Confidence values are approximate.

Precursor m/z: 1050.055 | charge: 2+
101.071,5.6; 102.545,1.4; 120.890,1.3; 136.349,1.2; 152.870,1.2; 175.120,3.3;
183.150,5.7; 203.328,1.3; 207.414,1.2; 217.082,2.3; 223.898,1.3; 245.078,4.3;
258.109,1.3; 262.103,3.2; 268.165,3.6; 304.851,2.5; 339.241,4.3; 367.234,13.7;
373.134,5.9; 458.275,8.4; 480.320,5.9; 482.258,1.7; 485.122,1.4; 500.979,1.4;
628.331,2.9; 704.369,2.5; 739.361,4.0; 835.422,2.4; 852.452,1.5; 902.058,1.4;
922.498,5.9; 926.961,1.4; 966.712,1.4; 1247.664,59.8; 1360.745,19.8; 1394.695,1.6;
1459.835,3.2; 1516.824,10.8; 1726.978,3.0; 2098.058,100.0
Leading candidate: unidentified

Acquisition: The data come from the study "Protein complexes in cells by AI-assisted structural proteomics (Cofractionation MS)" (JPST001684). Organism(s): Bacillus subtilis subsp. subtilis str. 168. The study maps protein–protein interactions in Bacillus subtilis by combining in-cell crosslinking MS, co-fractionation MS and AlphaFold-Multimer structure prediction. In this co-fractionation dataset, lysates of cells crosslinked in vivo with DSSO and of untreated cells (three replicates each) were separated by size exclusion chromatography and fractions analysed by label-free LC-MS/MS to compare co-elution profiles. Conditions of this sample: strain: 168. The peptides result from digestion with trypsin. Instrument: Q Exactive.